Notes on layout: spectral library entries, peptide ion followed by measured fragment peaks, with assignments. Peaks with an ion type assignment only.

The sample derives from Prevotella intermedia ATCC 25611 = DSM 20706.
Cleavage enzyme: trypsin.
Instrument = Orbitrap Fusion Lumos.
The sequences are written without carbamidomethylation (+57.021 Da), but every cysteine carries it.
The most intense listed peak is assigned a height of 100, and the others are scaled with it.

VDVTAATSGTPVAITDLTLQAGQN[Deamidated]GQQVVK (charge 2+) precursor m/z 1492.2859
147.113	15	y1
246.182	13	y2
268.166	16	int(PVA)
298.140	15	int(DVT-18)
316.151	17	int(DVT)
345.250	11	y3
387.188	22	int(DVTA)
397.208	15	b4-18
468.247	24	b5-18
473.309	13	y4
482.298	11	int(PVAIT)
486.257	22	b5
539.283	15	b6-18
557.294	25	b6
597.324	22	int(PVAITD)
640.332	34	b7-18
658.390	93	y6
727.365	13	b8-18
773.417	78	y7
784.381	18	b9-18
802.398	11	b9
884.449	16	y8-17
885.435	35	b10-18
901.481	12	y8
903.444	16	b10
958.497	100	y9
1029.535	97	y10
1140.567	42	y11-17
1157.594	47	y11
1270.675	47	y12
1371.725	41	y13
1484.808	32	y14
1599.826	15	y15
1700.882	50	y16
1813.968	24	y17
1885.000	28	y18
Est. probability: 98%

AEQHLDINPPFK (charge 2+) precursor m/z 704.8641
101.071	13	Q immonium
110.071	100	H immonium
129.102	16	y1-18
147.113	15	y1
173.092	9	a2
201.087	11	b2
391.235	17	y3
438.210	18	a4
466.206	18	b4
488.288	99	y4
540.797	38	y9^2
551.295	9	a5
579.289	14	b5
595.821	13	y10-18^2
596.317	15	y10-17^2
602.330	16	y5
694.317	21	b6
696.347	17	parent-17^2
715.415	11	y6
807.404	11	b7
830.442	33	y7
921.443	36	b8
943.525	47	y8
1080.583	20	y9
Est. probability: 99%